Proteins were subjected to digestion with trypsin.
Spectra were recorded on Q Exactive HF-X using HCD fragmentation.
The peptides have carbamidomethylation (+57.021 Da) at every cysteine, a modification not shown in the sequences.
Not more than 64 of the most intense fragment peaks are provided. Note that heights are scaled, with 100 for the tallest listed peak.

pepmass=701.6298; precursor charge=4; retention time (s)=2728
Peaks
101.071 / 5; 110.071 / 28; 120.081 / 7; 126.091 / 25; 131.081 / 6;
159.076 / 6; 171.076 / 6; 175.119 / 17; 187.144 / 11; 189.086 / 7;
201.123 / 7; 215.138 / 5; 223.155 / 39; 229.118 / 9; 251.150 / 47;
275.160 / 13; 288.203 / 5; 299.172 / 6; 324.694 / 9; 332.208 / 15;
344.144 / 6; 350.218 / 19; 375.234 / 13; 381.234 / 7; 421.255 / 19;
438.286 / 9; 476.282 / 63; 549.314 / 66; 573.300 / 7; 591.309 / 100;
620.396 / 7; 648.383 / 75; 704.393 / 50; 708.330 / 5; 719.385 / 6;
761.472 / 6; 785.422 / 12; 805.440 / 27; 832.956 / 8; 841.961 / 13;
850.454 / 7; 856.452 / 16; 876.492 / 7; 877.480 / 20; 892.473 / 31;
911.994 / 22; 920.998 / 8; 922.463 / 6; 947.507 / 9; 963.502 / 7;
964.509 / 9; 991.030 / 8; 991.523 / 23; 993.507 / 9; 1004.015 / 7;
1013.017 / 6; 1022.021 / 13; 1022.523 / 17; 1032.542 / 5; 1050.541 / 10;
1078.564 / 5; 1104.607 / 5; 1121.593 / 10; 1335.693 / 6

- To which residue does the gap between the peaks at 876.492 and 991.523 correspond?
  The distance between the peaks is 115.031, which fits the residue mass of aspartate (D), 115.027.

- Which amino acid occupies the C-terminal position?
  Arginine (R)

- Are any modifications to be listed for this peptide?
  Yes, the peptide has acetylation on K11.

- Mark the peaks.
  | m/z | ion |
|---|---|
| 175.119 | y1 |
| 288.203 | y2 |
| 375.234 | y3 |
| 476.282 | y4 |
| 591.309 | y5 |
| 704.393 | y6 |
| 805.440 | y7 |
| 892.473 | y8 |
| 963.502 | y9 |
| 1050.541 | y10 |
| 850.454 | y16++ |
| 964.509 | y18++ |
| 1022.021 | y19++ |
| 1078.564 | y20++ |
| 251.150 | b2 |
| 350.218 | b3 |
| 421.255 | b4 |
| 549.314 | b5 |
| 275.160 | b5++ |
| 648.383 | b6 |
| 324.694 | b6++ |
| 761.472 | b7 |
| 381.234 | b7++ |
| 876.492 | b8 |
| 991.523 | b9 |
| 1104.607 | b10 |
| 785.422 | b14++ |
| 841.961 | b15++ |
| 877.480 | b16++ |
| 920.998 | b17++ |
| 573.300 | y5-H2O |
| 1013.017 | y19-H2O++ |
| 332.208 | b3-H2O |
| 832.956 | b15-H2O++ |
| 911.994 | b17-H2O++ |
| 947.507 | b18-H2O++ |
| 991.030 | b19-H2O++ |
| 223.155 | a2 |
| 131.081 | int. AS-CO |
| 159.076 | int. AS |
| 171.076 | int. ST-H2O |
| 187.144 | int. TL-CO |
| 189.086 | int. ST |
| 201.123 | int. SI |
| 215.138 | int. TL |
| 229.118 | int. ID |
| 299.172 | int. VAQ |
| 344.144 | int. IDD |
| 101.071 | Q immonium |
| 110.071 | H immonium |
| 126.091 | K(ac)-NH3 immonium |
| 1022.523 | y19++ isotope |

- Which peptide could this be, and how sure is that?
  1) HIVAQVIDDIK[Acetyl]GHTLASASTLDTSIR [high]